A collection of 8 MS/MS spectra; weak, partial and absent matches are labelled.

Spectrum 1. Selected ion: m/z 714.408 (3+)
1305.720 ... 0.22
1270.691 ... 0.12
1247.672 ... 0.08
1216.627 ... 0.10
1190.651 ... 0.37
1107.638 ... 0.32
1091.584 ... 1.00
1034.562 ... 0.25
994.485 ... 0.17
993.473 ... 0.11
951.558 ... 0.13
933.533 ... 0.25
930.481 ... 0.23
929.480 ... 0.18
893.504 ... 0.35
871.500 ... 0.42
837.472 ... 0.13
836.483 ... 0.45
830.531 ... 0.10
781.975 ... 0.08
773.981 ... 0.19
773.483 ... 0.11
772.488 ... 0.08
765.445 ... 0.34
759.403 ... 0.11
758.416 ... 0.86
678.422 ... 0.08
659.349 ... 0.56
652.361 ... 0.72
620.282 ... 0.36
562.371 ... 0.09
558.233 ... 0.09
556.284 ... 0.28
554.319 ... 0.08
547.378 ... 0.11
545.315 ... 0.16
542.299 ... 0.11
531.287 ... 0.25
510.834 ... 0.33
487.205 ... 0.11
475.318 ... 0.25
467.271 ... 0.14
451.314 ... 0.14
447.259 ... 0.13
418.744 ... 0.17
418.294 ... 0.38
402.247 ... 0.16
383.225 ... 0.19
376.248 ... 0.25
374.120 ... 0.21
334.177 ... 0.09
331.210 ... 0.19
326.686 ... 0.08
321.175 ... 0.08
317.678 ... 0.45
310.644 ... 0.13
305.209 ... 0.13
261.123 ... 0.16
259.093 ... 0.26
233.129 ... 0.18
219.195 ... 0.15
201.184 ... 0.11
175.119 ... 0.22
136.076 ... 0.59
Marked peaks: 175.119 (y1+), 331.210 (y3+), 402.247 (y4+), 531.287 (y5+), 659.349 (y6+), 418.294 (b1+), 652.361 (b3+), 765.445 (b4+), 836.483 (b5+), 321.175 (y6-H2O++), 772.488 (b5-CH4SO+), 334.177 (internal GYL), 447.259 (internal GYLI), 136.076 (immonium Y), 305.209 (cleaved tag)
Plausible peptides:
* [iTRAQ8plex]-ISM[Oxidation]LAVVGYLIQEAGVR via the M+2 peak, 99%
Matched intensity: 29%; Backbone bonds with an ion: 9 of 16; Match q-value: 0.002; Taxon: Phaeodactylum tricornutum

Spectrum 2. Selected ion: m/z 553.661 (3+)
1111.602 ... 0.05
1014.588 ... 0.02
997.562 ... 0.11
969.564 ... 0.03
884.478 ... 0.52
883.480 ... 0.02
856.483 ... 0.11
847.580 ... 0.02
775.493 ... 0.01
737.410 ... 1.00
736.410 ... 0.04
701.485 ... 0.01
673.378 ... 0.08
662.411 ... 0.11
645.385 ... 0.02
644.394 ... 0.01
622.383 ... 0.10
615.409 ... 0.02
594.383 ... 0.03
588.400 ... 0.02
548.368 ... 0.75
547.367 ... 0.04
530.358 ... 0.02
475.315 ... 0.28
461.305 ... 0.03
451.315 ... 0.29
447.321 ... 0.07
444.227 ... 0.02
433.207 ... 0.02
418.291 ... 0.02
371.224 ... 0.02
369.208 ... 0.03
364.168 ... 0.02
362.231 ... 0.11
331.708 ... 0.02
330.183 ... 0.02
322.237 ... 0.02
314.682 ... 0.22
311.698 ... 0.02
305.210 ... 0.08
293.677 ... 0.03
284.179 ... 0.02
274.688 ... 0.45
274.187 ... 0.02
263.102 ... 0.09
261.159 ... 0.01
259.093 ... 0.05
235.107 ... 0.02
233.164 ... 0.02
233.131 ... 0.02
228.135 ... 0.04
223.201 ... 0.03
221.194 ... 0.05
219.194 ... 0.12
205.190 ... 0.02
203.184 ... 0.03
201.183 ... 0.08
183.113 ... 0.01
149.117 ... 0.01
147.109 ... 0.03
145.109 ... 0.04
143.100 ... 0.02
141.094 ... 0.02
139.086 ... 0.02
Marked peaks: 451.315 (y1+), 548.368 (y2+), 274.688 (y2++), 662.411 (y3+), 331.708 (y3++), 775.493 (y4+), 884.478 (b8+), 997.562 (b9+), 1111.602 (b10+), 530.358 (y2-H2O+), 645.385 (y3-NH3+), 856.483 (a8+), 969.564 (a9+), 228.135 (internal IN), 305.210 (cleaved tag)
Plausible peptides:
* VEDLARLSINPK[iTRAQ8plex], 60%
* something else, 40%

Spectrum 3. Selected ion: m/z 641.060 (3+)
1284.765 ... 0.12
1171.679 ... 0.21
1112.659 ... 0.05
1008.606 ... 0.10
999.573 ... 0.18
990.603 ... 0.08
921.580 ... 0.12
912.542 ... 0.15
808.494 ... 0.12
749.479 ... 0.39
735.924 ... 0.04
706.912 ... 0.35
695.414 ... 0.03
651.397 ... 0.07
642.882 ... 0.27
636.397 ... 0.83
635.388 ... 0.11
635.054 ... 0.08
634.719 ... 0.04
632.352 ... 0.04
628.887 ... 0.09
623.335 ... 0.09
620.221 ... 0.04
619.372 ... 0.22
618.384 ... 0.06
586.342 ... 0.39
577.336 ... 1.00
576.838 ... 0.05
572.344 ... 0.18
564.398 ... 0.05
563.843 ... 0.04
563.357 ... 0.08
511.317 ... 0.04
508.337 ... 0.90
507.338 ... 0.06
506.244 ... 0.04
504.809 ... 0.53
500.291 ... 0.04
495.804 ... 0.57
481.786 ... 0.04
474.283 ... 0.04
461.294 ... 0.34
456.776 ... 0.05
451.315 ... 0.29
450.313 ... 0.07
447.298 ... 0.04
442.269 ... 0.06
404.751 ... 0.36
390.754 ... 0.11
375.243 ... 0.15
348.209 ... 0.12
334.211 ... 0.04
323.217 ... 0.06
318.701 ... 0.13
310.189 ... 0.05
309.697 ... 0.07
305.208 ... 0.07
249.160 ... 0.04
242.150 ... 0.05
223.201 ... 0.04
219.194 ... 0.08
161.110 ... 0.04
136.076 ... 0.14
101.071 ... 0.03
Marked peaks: 451.315 (y1+), 508.337 (y2+), 636.397 (y3+), 318.701 (y3++), 749.479 (y4+), 375.243 (y4++), 912.542 (y5+), 456.776 (y5++), 999.573 (y6+), 500.291 (y6++), 1112.659 (y7+), 442.269 (b1+), 695.414 (b4+), 348.209 (b4++), 808.494 (b5+), 404.751 (b5++), 921.580 (b6+), 461.294 (b6++), 1008.606 (b7+), 504.809 (b7++), 1171.679 (b8+), 586.342 (b8++), 1284.765 (b9+), 642.882 (b9++), 706.912 (b10++), 618.384 (y3-H2O+), 619.372 (y3-NH3+), 310.189 (y3-NH3++), 990.603 (b7-H2O+), 495.804 (b7-H2O++), 577.336 (b8-H2O++), 634.719 (precursor-H2O+++), 242.150 (internal IQ), 101.071 (immonium Q), 136.076 (immonium Y), 635.054 (precursor-H2O+++ iso1), 635.388 (precursor-H2O+++ iso2)
Plausible peptides:
* [iTRAQ8plex]-HGPVILSYIQGK[iTRAQ8plex] via the M+1 peak, 99%
Matched intensity: 84%; Backbone bonds with an ion: 9 of 11; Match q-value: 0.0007; Taxon: Phaeodactylum tricornutum

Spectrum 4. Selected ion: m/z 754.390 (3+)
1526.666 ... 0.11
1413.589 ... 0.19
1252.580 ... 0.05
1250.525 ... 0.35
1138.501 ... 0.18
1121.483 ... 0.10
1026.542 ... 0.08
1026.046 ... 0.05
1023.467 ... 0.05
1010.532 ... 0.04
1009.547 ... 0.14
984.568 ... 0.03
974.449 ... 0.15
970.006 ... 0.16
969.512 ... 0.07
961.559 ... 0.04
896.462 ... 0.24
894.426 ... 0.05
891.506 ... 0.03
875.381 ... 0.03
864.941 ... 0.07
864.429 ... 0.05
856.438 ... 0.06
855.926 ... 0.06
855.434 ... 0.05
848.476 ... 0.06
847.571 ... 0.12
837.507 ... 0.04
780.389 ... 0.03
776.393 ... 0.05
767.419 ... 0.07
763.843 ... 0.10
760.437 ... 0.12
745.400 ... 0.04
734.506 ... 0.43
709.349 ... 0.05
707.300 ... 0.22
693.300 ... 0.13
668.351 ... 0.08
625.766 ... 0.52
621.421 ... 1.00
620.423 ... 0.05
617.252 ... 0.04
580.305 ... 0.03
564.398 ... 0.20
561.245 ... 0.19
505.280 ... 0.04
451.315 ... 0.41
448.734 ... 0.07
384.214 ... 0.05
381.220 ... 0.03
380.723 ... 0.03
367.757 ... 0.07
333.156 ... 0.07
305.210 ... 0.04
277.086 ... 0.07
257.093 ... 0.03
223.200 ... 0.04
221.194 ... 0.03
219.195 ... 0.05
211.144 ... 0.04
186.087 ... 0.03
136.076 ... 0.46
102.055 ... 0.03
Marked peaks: 580.305 (y4+), 709.349 (y5+), 780.389 (y6+), 894.426 (y7+), 1023.467 (y8+), 1138.501 (y9+), 668.351 (b3+), 767.419 (b4+), 896.462 (b5+), 1009.547 (b6+), 102.055 (immonium E), 136.076 (immonium Y), 305.210 (cleaved tag)
Plausible peptides:
* [iTRAQ8plex]-EYAVEILDENAEEYLR via the M+1 peak, 99%
Matched intensity: 19%; Backbone bonds with an ion: 10 of 15; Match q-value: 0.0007; Taxon: Phaeodactylum tricornutum

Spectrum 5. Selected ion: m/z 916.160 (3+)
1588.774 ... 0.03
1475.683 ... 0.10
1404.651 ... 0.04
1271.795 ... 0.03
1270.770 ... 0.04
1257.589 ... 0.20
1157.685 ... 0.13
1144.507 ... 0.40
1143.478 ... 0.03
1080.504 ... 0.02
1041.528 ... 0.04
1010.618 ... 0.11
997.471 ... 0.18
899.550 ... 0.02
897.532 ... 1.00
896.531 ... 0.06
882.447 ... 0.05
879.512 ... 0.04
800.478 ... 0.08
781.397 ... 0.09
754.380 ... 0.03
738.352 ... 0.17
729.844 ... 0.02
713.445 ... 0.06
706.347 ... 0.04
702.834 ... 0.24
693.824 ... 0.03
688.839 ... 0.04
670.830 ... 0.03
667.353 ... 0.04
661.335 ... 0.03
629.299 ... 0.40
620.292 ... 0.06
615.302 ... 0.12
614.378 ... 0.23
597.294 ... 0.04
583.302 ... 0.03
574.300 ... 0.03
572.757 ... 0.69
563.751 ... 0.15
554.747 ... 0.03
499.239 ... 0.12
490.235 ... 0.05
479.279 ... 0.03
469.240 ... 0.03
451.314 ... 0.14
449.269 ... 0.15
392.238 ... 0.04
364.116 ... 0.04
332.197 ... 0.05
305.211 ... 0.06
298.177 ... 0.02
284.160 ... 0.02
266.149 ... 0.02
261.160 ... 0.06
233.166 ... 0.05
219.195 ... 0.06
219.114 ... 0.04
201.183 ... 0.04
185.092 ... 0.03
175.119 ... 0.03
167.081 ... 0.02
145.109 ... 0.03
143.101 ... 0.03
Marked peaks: 451.314 (y1+), 614.378 (y2+), 713.445 (y3+), 800.478 (y4+), 897.532 (y5+), 449.269 (y5++), 1010.618 (y6+), 1157.685 (y7+), 1270.770 (y8+), 392.238 (b1+), 479.279 (b2+), 667.353 (b4+), 781.397 (b5+), 882.447 (b6+), 997.471 (b7+), 1144.507 (b8+), 1257.589 (b9+), 1404.651 (b10+), 1475.683 (b11+), 1588.774 (b12+), 879.512 (y5-H2O+), 1080.504 (b8-CH4SO+), 167.081 (internal PS-H2O), 185.092 (internal PS), 219.114 (internal FA), 233.166 (internal IF-CO), 261.160 (internal IF), 266.149 (internal PSV-H2O), 284.160 (internal PSV), 298.177 (internal LPS), 332.197 (internal IFA), 364.116 (internal TDM[Oxidation]), 305.211 (cleaved tag)
Plausible peptides:
* [iTRAQ8plex]-SSSTNTDM[Oxidation]IFAIFLPSVYK[iTRAQ8plex] via the M+1 peak, 99%
Matched intensity: 57%; Backbone bonds with an ion: 17 of 18; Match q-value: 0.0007; Taxon: Phaeodactylum tricornutum

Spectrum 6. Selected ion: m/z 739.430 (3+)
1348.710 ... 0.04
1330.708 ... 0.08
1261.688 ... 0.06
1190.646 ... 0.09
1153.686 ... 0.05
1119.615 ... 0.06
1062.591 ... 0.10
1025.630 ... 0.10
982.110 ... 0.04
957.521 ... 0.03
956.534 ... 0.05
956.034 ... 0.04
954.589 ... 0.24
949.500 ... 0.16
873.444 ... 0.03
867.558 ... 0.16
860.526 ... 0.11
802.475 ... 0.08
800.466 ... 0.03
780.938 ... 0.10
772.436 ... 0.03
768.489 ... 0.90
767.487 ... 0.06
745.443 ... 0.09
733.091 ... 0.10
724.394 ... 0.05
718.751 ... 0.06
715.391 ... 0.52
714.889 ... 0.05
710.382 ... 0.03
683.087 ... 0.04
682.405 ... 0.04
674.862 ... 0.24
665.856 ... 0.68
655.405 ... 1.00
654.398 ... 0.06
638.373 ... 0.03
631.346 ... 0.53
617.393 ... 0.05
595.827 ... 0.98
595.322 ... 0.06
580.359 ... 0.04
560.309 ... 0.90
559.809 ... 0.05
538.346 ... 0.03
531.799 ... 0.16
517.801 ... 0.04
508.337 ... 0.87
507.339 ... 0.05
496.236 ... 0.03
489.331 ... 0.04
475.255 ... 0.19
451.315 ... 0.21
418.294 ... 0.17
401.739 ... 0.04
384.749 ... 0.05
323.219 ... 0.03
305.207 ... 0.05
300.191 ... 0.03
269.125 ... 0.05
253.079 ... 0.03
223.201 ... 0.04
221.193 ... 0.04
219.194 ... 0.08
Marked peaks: 451.315 (y1+), 508.337 (y2+), 655.405 (y3+), 768.489 (y4+), 384.749 (y4++), 867.558 (y5+), 954.589 (y6+), 1025.630 (y7+), 1153.686 (y9+), 418.294 (b1+), 489.331 (b2+), 617.393 (b3+), 745.443 (b5+), 802.475 (b6+), 949.500 (b7+), 1062.591 (b8+), 1119.615 (b9+), 1190.646 (b10+), 1261.688 (b11+), 1348.710 (b12+), 638.373 (y3-NH3+), 1330.708 (b12-H2O+), 733.091 (precursor-H2O+++), 300.191 (internal SVL)
Plausible peptides:
* [iTRAQ8plex]-IAQGAGM[Oxidation]LGAASVLFGK[iTRAQ8plex] via the M+1 peak, 99%
Matched intensity: 46%; Backbone bonds with an ion: 15 of 16; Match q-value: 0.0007; Taxon: Phaeodactylum tricornutum

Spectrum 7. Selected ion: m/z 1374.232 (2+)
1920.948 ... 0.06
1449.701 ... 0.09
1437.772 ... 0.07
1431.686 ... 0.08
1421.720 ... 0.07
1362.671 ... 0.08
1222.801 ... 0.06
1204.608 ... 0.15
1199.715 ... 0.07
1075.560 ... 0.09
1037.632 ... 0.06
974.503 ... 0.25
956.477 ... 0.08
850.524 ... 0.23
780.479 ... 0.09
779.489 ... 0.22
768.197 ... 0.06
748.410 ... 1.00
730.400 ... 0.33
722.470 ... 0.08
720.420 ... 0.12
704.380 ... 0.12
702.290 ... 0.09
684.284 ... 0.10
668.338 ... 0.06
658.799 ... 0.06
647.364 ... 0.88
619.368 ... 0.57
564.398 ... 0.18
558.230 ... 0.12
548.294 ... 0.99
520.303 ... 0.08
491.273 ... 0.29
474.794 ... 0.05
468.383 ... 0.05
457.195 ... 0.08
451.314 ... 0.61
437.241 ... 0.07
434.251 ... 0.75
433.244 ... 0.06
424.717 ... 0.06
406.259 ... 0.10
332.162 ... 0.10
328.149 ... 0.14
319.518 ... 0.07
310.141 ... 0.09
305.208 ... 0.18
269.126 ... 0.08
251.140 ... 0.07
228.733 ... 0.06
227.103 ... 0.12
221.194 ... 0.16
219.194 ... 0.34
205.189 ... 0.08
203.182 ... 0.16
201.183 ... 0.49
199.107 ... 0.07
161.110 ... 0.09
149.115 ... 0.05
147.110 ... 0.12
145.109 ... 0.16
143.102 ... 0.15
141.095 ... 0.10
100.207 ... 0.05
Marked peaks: 451.314 (y1+), 564.398 (y2+), 722.470 (y4+), 779.489 (y5+), 850.524 (y6+), 434.251 (b1+), 491.273 (b2+), 548.294 (b3+), 647.364 (b4+), 748.410 (b5+), 974.503 (b7+), 1075.560 (b8+), 1204.608 (b9+), 1362.671 (b11+), 1449.701 (b12+), 730.400 (b5-H2O+), 956.477 (b7-H2O+), 1431.686 (b12-H2O+), 406.259 (a1+), 520.303 (a3+), 619.368 (a4+), 720.420 (a5+), 199.107 (internal TP), 227.103 (internal PE), 328.149 (internal TPE)
Plausible peptides:
* [iTRAQ8plex]-EGGVTPETETGSVYSVAGGTIK[iTRAQ8plex], 99%
Matched intensity: 65%; Backbone bonds with an ion: 15 of 21; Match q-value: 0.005; Taxon: Phaeodactylum tricornutum; Peptide ends: one end was not made by the enzyme

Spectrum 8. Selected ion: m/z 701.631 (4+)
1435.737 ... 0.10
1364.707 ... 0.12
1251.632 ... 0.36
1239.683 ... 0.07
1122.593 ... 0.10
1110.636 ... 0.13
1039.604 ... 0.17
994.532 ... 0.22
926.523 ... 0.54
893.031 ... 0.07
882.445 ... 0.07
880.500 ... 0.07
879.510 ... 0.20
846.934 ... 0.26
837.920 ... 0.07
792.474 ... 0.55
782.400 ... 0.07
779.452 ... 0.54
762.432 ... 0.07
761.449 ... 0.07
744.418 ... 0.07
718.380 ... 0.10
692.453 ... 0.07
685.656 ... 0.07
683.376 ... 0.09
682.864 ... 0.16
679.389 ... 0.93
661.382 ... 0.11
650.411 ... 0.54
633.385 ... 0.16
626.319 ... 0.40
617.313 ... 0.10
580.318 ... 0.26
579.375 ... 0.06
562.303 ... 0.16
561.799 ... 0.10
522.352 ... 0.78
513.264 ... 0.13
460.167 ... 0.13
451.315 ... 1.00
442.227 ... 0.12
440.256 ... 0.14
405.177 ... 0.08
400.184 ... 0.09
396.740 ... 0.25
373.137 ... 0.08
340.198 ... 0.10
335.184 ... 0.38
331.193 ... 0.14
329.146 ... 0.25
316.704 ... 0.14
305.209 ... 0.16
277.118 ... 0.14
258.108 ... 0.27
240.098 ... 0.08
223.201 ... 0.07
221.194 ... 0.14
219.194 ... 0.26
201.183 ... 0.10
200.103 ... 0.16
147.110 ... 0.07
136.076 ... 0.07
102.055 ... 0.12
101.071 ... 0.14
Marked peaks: 451.315 (y1+), 522.352 (y2+), 650.411 (y3+), 779.452 (y4+), 926.523 (y5+), 1039.604 (y6+), 1110.636 (y7+), 1239.683 (y8+), 580.318 (b3+), 679.389 (b4+), 792.474 (b5+), 879.510 (b6+), 994.532 (b7+), 1122.593 (b8+), 1251.632 (b9+), 1364.707 (b10+), 1435.737 (b11+), 633.385 (y3-NH3+), 761.449 (y4-H2O+), 762.432 (y4-NH3+), 661.382 (b4-H2O+), 200.103 (internal AQ), 240.098 (internal QE-H2O), 258.108 (internal QE), 277.118 (internal FE), 329.146 (internal AQE), 400.184 (internal AQEA), 405.177 (internal FEQ), 442.227 (internal QEIA), 460.167 (internal SDQE), 101.071 (immonium Q), 102.055 (immonium E), 305.209 (cleaved tag)
Plausible peptides:
* [iTRAQ8plex]-STSVLSDQEIAQEALFEQAK[iTRAQ8plex] via the M+1 peak, 99%
Matched intensity: 68%; Backbone bonds with an ion: 17 of 19; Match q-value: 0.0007; Taxon: Phaeodactylum tricornutum

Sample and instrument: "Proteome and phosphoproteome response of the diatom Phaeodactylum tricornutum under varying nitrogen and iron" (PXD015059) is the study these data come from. The sample originates from Phaeodactylum tricornutum. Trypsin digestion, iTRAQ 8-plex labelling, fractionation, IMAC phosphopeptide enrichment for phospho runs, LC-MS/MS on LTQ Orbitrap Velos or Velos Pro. Proteins were subjected to digestion with trypsin. Data were collected on LTQ Orbitrap Velos.